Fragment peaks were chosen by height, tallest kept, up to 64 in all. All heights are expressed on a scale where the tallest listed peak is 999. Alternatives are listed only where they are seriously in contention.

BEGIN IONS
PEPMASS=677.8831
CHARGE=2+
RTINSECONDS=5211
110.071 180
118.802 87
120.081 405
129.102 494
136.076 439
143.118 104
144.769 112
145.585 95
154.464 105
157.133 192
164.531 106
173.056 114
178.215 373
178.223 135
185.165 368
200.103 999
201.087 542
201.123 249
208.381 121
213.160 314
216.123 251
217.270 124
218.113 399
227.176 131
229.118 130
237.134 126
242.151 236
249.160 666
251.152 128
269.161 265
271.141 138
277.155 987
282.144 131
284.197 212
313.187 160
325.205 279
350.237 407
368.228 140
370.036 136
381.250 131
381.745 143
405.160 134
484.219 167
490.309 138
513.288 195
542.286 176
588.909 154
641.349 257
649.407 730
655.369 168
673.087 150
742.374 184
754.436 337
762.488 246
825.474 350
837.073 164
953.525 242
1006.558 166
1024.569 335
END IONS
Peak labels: 218.11 is y2 +QA, 213.16 is b2 +VL, 284.20 is b3 +A, 641.35 is b6 +DIE, 754.44 is b7 +L, 825.47 is b8 +A, 953.53 is b9 +Q, 1024.57 is b10 +A, 200.10 is y2-H2O, 201.09 is y2-NH3, 313.19 is y3-H2O, 1006.56 is b10-H2O, 185.17 is a2, 271.14 is internal AQA
Top hit: VLADIELAQALQA
Estimated probability: 99%
Matched intensity: 32%
Backbone bonds with an ion: 8 of 12
From protein: Protein mono-ADP-ribosyltransferase PARP3 (PARP3, Q9Y6F1)
Taxon: Homo sapiens

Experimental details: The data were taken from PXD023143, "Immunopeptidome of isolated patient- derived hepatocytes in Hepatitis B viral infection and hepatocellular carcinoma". Species of origin: Homo sapiens. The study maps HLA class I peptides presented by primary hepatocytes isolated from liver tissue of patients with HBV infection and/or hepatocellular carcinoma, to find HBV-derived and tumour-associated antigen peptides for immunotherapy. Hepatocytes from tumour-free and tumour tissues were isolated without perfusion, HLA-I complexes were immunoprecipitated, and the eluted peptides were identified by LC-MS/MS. Recorded for this sample: extract: HLA-I bound peptides (immunoprecipitation). Enzyme: none (no digestion step). Instrument: Orbitrap Fusion Lumos; fragmentation: HCD.